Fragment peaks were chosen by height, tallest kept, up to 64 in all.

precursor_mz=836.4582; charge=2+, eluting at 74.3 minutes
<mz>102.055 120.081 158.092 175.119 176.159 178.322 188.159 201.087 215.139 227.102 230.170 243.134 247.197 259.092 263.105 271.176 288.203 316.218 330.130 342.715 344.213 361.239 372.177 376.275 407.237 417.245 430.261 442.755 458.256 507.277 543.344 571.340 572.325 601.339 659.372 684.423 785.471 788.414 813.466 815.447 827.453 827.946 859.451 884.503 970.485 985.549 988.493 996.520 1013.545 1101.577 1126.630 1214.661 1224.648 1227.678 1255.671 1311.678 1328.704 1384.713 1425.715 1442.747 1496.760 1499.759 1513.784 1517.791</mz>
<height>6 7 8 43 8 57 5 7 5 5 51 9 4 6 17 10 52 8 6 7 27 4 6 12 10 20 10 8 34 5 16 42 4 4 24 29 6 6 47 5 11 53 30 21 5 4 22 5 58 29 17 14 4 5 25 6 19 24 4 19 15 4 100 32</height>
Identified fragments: y1 175.119, y2 288.203, y3 417.245, y5 659.372, y6 788.414, y7 859.451, y8 988.493, y9 1101.577, y10 1214.661, y11 1328.704, b1 344.213, b2 458.256, b3 571.340, b4 684.423, b5 813.466, b6 884.503, b7 1013.545, b8 1126.630, b9 1255.671, b10 1384.713, y1-NH3 158.092, y2-NH3 271.176, y8-H2O 970.485, y11-NH3 1311.678, b7-NH3 996.520, a1 316.218, a2 430.261, a3 543.344, a5 785.471, a7 985.549, a9 1227.678, parent-H2O++ 827.453, parent-NH3++ 827.946, internal-Q[+0.9840]A 201.087, internal-LQ[+0.9840]-CO 215.139, internal-LQ[+0.9840] 243.134, internal-EE 259.092, internal-Q[+0.9840]AE 330.130, internal-ELE 372.177, imm E 102.055, whole tag 230.170
Peptide: [+229.1629]-NNLLQ[+0.9840]AELEELR (prob. 99%)
Mods: a TMT 6/10/11-plex tag on the N-terminus and deamidation on Q5
Theoretical neutral mass: 1670.9042 Da
Share of listed intensity explained: 71%
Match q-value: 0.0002
Order taken from the database: none

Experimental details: The biological material was derived from Mus musculus. Sample details: strain: C57BL/6J; material: quadriceps muscle; extract: TiO2 phosphopeptide enrichment (acetyl-lysine flow-through); sex: female; mixed groups: young, aged, aged + Corylin, pooled reference. Cleaved with trypsin. Instrument | Orbitrap Fusion Lumos.